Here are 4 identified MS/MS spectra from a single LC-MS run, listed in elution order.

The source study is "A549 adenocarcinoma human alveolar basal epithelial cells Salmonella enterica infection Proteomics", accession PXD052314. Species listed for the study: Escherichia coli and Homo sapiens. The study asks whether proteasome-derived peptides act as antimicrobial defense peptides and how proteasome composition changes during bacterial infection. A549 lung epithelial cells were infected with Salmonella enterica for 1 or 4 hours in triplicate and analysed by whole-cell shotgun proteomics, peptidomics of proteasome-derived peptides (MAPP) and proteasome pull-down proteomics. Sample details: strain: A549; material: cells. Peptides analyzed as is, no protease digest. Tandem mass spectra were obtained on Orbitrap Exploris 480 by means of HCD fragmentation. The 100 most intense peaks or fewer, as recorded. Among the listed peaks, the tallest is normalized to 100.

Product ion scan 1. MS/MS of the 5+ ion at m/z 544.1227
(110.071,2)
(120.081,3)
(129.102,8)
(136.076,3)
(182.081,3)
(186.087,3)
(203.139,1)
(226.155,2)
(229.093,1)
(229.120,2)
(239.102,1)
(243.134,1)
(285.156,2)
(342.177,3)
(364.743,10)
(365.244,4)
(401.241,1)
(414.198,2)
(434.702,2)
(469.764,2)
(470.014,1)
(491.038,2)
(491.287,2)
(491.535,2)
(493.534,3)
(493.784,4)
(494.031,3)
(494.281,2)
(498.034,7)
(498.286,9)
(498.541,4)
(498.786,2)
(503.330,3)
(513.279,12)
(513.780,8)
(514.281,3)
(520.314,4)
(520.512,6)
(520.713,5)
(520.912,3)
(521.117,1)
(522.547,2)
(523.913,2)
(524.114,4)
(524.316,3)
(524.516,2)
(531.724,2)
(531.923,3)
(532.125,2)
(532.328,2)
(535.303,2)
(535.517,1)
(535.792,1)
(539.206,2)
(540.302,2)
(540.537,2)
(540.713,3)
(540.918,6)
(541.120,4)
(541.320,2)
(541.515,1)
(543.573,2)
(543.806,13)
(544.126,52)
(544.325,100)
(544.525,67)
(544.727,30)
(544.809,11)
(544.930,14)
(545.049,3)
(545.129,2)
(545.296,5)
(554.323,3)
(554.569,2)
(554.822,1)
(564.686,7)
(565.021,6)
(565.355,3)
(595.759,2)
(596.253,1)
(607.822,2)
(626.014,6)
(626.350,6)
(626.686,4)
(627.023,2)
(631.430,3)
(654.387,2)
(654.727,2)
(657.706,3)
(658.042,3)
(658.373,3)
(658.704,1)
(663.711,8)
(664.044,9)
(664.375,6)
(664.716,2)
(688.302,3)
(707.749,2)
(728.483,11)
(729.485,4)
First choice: RRNAVLEADFAKRGYKLPKVRKT
Probability correct: 90%
Alternative assignments: none in contention
Ion assignments: imm(F) 120.08, imm(Y) 136.08, int NAV 285.16, y6²⁺ 364.74, y6²⁺ iso1 365.24, b4 498.29, y4 503.33, b9²⁺ 513.28, b9²⁺ iso1 513.78, b9²⁺ iso2 514.28, prec-NH3⁵⁺ 540.71, prec-NH3⁵⁺ iso1 540.92, prec-NH3⁵⁺ iso2 541.12, prec-NH3⁵⁺ iso3 541.32, prec⁵⁺ 544.13, prec⁵⁺ iso1 544.33, prec⁵⁺ iso2 544.53, prec⁵⁺ iso3 544.73, y14³⁺ 564.69, y14³⁺ iso1 565.02, y14³⁺ iso2 565.36, b16³⁺ 626.01, b16³⁺ iso1 626.35, b16³⁺ iso2 626.69, b16³⁺ iso3 627.02, y5 631.43, b17³⁺ 663.71, b17³⁺ iso1 664.04, b17³⁺ iso2 664.38, y6 728.48, y6 iso1 729.49

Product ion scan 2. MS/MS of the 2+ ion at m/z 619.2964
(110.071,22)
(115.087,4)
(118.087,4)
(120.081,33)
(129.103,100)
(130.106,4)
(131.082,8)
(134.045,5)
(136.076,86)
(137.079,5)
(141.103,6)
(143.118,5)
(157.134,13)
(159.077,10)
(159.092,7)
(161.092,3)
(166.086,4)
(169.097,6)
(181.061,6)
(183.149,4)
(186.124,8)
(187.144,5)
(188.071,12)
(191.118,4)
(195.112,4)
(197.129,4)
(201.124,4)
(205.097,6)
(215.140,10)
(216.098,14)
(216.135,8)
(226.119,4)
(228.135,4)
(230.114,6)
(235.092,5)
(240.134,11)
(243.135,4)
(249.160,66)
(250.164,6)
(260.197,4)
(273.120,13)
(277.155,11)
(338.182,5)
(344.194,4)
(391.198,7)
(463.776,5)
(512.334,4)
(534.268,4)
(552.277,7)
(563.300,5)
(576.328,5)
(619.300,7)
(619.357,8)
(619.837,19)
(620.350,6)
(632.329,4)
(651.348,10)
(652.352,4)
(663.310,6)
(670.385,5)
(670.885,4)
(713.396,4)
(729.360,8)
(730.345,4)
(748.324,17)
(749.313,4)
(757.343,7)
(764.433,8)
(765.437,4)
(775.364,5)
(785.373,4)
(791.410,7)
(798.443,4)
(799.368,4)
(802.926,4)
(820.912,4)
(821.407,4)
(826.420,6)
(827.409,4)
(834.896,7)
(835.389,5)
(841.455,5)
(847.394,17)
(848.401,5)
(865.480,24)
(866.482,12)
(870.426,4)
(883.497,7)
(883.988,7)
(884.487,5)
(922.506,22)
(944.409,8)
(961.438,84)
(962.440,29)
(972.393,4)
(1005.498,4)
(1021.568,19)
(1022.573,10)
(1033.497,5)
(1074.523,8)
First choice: YINVEREEW
Probability correct: 90%
Alternative assignments: none in contention
Ion assignments: imm(Y) 136.08, imm(Y) iso1 137.08, imm(W) 159.09, y1 205.10, a2 249.16, a2 iso1 250.16, b2 277.16, b3 391.20, prec²⁺ 619.30, y5 748.32, y6 847.39, y6 iso1 848.40, y7-NH3 944.41, y7 961.44, y7 iso1 962.44, a8 1005.50, b8 1033.50, y8 1074.52

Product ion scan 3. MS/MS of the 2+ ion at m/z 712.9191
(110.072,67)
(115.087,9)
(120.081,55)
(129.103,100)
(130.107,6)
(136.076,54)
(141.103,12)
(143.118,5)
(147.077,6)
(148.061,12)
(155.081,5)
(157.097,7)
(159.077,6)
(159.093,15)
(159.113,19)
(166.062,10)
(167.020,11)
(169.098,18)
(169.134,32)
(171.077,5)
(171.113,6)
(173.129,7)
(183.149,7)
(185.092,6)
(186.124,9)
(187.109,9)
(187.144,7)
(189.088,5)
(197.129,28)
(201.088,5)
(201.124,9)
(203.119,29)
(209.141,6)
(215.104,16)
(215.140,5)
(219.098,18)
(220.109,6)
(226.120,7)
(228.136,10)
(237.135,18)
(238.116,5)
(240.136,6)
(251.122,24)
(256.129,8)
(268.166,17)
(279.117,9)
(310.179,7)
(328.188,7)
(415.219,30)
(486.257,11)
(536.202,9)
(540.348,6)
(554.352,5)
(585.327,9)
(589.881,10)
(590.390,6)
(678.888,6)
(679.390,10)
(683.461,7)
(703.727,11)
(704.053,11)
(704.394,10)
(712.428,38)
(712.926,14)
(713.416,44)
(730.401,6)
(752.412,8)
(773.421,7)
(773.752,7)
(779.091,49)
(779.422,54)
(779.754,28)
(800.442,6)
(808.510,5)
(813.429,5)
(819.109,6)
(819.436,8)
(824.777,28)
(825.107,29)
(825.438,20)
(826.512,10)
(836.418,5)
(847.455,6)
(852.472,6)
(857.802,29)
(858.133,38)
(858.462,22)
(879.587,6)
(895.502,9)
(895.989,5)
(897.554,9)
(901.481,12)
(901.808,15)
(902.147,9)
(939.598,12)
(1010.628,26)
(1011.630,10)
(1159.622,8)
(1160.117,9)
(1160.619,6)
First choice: (+42.01)-ATLKEKLIAPVAE
Probability correct: 90%
Alternative assignments: none in contention
Ion assignments: y1 148.06, a2 187.11, y2-H2O 201.09, b2 215.10, y2 219.10, b3-H2O 310.18, b3 328.19, y4 415.22, y5 486.26, b10²⁺ 554.35, b5 585.33, prec²⁺ 712.93, b7 826.51, b8 939.60, b9 1010.63, b9 iso1 1011.63

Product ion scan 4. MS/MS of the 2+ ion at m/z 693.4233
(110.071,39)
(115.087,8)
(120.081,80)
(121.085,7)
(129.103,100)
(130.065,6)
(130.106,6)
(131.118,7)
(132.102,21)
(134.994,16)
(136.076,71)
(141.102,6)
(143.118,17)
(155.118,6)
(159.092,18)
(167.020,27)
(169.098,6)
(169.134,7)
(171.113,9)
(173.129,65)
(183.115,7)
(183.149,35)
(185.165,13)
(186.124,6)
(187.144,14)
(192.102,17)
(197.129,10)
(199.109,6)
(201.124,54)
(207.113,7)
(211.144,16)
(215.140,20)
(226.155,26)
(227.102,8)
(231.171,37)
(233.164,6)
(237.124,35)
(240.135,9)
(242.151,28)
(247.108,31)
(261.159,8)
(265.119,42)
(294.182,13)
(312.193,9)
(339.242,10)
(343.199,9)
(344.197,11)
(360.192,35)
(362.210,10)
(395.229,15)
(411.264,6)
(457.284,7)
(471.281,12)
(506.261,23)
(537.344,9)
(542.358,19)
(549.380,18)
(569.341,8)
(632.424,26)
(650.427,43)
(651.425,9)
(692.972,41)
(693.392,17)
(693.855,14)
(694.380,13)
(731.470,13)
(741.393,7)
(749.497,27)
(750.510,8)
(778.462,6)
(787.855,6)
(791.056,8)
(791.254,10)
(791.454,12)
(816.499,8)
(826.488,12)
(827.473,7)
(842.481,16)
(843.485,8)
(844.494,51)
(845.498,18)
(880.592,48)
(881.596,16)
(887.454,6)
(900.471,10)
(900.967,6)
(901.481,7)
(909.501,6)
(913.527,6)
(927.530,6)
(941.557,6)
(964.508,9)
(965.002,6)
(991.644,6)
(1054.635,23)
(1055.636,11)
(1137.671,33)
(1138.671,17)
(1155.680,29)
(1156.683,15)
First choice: YTLQPKLPITVL
Probability correct: 98%
Alternative assignments: none in contention
Ion assignments: y1 132.10, imm(Y) 136.08, y2 231.17, a2 237.12, b2-H2O 247.11, b2 265.12, int PIT-H2O 294.18, int PIT 312.19, int PKL 339.24, int TLQ 343.20, b3-H2O 360.19, int PITV 411.26, b8²⁺ 471.28, b4 506.26, y5 542.36, int PKLPI 549.38, b10-H2O²⁺ 569.34, int PKLPIT 650.43, int PKLPIT iso1 651.43, a7 816.50, b7-H2O 826.49, b7-NH3 827.47, b7 844.49, b7 iso1 845.50, y8 880.59, y8 iso1 881.60, b9 1054.64, b9 iso1 1055.64, b10-H2O 1137.67, b10-H2O iso1 1138.67, b10 1155.68, b10 iso1 1156.68